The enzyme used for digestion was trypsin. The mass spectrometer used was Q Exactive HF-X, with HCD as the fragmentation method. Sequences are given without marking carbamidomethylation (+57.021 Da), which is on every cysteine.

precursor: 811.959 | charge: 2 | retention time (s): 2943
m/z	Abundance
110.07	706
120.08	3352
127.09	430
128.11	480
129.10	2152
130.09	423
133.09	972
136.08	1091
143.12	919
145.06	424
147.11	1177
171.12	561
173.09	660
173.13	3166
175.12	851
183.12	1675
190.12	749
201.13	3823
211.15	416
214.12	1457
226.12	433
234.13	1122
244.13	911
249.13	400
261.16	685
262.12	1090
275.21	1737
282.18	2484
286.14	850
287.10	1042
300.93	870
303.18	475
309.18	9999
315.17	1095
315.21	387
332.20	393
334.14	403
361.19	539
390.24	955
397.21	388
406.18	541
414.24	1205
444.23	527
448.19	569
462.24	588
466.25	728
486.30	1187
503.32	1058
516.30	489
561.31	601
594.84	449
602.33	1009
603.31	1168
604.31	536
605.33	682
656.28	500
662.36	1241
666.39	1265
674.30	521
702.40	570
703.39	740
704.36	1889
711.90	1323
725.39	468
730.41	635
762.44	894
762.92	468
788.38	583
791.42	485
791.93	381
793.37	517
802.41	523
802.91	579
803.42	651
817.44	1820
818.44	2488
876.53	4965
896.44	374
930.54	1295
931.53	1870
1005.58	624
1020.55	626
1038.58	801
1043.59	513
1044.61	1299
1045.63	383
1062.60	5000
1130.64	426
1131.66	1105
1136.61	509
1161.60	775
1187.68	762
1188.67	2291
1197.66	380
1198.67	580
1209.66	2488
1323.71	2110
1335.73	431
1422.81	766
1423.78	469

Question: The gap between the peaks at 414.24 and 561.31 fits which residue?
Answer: Gap: 147.07 | Match: phenylalanine (F) | Residue mass: 147.07

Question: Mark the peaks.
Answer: 120.08: imm F, 129.10: y1-H2O, 130.09: y1-NH3, 136.08: imm Y, 147.11: y1, 173.13: a2, 183.12: b2-H2O, 201.13: b2, 211.15: internal PI, 214.12: internal VN, 234.13: internal NF-CO, 244.13: internal DK, 262.12: internal NF, 275.21: y2, 282.18: b3-H2O, 315.17: internal TVN, 334.14: internal FGE, 361.19: internal VNF, 390.24: y3, 397.21: b4-NH3, 414.24: b4, 448.19: internal NFGE, 462.24: internal TVNF, 486.30: y4-NH3, 503.32: y4, 561.31: b5, 602.33: internal PIYLD, 605.33: y10 2+, 662.36: y11 2+, 666.39: y5, 703.39: y12-NH3 2+, 711.90: y12 2+, 762.44: y6-NH3, 876.53: y7, 1005.58: y8, 1062.60: y9, 1209.66: y10, 1323.71: y11

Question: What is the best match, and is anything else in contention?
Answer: VTVNFGEPIYLDKK - 90%

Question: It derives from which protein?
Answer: 1-acyl-sn-glycerol-3-phosphate acyltransferase (RAK27_05735, A0AAW9JXD2, Carnobacterium maltaromaticum), residues 157 to 170.